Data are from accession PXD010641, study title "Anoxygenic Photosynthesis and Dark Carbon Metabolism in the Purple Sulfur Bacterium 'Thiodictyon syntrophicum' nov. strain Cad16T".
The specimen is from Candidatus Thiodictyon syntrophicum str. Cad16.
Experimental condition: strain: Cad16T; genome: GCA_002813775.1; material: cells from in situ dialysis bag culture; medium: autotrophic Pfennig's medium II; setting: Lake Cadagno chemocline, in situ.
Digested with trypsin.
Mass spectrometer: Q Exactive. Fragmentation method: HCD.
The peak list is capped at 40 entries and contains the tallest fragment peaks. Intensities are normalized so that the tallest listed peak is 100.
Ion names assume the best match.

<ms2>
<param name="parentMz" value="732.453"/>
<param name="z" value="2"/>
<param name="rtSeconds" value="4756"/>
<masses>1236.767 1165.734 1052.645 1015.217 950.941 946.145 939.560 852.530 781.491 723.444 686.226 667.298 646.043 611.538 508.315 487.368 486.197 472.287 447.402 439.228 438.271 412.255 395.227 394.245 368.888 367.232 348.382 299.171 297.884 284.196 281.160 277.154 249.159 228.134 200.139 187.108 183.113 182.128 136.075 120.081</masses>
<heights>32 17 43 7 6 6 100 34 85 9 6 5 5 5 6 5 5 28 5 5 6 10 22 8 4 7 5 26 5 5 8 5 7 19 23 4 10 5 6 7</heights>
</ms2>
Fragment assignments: 200.139 -> a2; 228.134 -> b2; 281.160 -> b3-H2O; 284.196 -> internal VAL; 299.171 -> b3; 394.245 -> b4-H2O; 395.227 -> b4-NH3; 412.255 -> b4; 472.287 -> y4; 508.315 -> b5-NH3; 723.444 -> p-H2O 2+; 781.491 -> y7; 852.530 -> y8; 939.560 -> y9; 1052.645 -> y10; 1165.734 -> y11; 1236.767 -> y12
Peptide call: QVALLSAPLVPVTR (99%)
Modified residues: none
Monoisotopic mass: 1462.8871 Da
Explained intensity: 79%
Cleavages seen: 7 of 13
Species: Candidatus Thiodictyon
Residues the ladder does not order: Q1-V2, P8-V10, P11-R14